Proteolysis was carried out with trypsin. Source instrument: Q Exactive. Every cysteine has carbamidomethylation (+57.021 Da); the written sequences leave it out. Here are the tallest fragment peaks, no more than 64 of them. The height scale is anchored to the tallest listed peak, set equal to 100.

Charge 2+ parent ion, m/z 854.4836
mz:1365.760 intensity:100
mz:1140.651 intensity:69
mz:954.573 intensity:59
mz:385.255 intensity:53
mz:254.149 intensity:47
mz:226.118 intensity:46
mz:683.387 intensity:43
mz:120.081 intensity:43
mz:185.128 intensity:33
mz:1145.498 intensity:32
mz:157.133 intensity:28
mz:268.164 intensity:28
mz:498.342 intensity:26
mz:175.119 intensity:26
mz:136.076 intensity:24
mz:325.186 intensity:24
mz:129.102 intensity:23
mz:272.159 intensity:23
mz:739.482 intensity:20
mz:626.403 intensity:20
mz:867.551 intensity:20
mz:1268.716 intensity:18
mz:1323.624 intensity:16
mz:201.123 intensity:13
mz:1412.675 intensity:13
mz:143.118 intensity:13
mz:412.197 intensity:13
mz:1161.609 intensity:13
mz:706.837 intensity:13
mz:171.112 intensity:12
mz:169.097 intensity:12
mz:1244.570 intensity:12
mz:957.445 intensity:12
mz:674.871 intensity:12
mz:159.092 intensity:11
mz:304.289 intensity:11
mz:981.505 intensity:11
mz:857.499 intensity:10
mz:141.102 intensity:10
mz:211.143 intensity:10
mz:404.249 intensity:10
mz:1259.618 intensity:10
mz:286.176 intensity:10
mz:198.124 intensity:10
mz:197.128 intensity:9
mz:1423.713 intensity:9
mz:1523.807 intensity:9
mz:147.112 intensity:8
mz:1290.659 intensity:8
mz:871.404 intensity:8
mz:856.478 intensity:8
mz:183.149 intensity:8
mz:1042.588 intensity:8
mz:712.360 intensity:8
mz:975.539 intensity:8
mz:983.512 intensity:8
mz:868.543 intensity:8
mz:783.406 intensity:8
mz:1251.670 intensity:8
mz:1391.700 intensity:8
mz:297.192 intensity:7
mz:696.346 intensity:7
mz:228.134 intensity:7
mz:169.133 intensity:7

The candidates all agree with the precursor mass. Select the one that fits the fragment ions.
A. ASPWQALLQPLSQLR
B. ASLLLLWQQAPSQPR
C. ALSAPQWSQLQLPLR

C - ALSAPQWSQLQLPLR.

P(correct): 0.99
Fragment ions: y11 = 1365.760, y9 = 1140.651, y8 = 954.573, y3 = 385.255, b3-H2O = 254.149, internal PQ = 226.118, y11^2+ = 683.387, b2 = 185.128, a2 = 157.133, y4 = 498.342, y1 = 175.119, b4-H2O = 325.186, b3 = 272.159, y6 = 739.482, y5 = 626.403, y7 = 867.551, y10 = 1268.716, internal LS = 201.123, internal PQW = 412.197, internal AP = 169.097, y11-NH3^2+ = 674.871, imm. W = 159.092, internal AP-CO = 141.102, internal LP = 211.143, internal PQ-CO = 198.124, internal LP-CO = 183.149, y10-NH3 = 1251.670